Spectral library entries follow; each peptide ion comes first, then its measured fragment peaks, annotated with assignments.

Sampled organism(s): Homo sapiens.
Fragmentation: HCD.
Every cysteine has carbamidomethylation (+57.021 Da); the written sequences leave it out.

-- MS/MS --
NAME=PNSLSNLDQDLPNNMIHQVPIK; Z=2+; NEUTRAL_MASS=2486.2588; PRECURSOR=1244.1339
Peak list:
147.113  100 [y1]; 183.150  82; 212.103  88 [b2]; 281.124  160 [b3-H2O]
299.135  214 [b3]; 357.250  916 [y3]; 384.224  76; 456.319  248 [y4]
578.259  84; 584.370  95 [y5]; 709.334  85; 721.431  399 [y6]
726.373  101 [b7]; 835.388  91; 836.494  356; 841.400  425 [b8]
934.454  238; 993.956  72; 1001.973  522; 1016.481  224 [b18++]
1047.542  74; 1066.008  90 [b19++]; 1067.481  69 [b10-NH3]; 1084.486  375 [b10]
1180.546  89 [b11-NH3]; 1197.576  201 [b11]; 1211.593  86; 1235.130  182 [p-H2O++]
1235.621  460 [p-NH3++]; 1290.701  999 [y11]; 1292.727  163; 1297.677  77
1403.776  457 [y12]; 1518.798  243 [y13]; 1646.871  176 [y14]; 1724.918  502
1725.947  436; 1761.888  244 [y15]; 2131.025  234 [b19]; 2178.926  73
Match probability: 99%

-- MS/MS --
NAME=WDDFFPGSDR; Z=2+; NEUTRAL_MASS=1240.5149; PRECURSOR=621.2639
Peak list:
86.097  421; 101.071  101; 102.055  82; 119.081  158
120.081  496 [imm(F)]; 129.102  83; 130.065  195; 132.080  105
147.112  139; 157.097  166; 159.091  612 [imm(W)]; 170.059  179
173.055  89; 173.128  169; 175.119  216 [y1]; 201.123  125
205.100  132; 216.097  113; 230.113  126; 235.107  136 [internal DF-CO]
263.102  75 [internal DF]; 285.086  227; 302.113  86 [b2]; 316.150  110
347.227  69; 382.102  100; 400.113  230; 417.138  165 [b3]
448.275  116; 519.186  150; 531.251  999 [y5]; 538.302  78
539.307  116; 678.319  296 [y6]; 708.426  165; 825.384  262 [y7]
855.496  171; 940.414  298 [y8]; 1011.491  152; 1055.441  244 [y9]
Match probability: 99%

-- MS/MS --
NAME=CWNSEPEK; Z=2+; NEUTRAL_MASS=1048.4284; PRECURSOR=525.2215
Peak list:
101.072  68; 102.056  105 [imm(E)]; 120.081  284; 129.103  396 [y1-H2O]
130.066  180; 130.087  231 [y1-NH3]; 132.081  211; 133.043  424 [a1]
136.076  184; 147.113  517 [y1]; 159.092  119 [imm(W)]; 165.102  108
175.120  154; 185.166  394; 188.050  182; 199.109  108 [internal EP-CO]
213.160  146; 227.103  235 [internal EP]; 248.161  93; 258.146  138 [y2-H2O]
276.157  91 [y2]; 302.097  112; 319.123  999 [a2]; 347.117  209 [b2]
373.209  966 [y3]; 377.205  291; 461.161  115 [b3]; 484.241  77 [y4-H2O]
507.220  76; 516.206  124; 517.222  108; 589.286  215 [y5]
676.298  69; 686.297  156 [y6-NH3]; 703.327  739 [y6]; 753.403  143
775.370  115; 834.402  103; 835.406  279; 889.411  158 [y7]
Match probability: 99%